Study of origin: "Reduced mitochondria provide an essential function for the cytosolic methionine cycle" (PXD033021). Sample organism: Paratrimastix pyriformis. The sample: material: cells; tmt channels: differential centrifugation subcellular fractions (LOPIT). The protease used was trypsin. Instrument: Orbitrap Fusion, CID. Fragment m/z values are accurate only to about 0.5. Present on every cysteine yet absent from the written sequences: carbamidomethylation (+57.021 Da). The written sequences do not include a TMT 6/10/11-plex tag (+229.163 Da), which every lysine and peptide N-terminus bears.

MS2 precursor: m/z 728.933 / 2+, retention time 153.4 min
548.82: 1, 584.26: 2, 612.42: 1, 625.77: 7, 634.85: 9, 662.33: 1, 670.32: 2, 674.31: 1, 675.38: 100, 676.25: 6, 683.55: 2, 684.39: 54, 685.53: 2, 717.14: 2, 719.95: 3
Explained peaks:
- p-H2O(2+), 719.95
Suggested sequence: LGLVQQVAETVA
Est. probability: 60%
Competing matches: none in contention
Observed mass: 1455.851 Da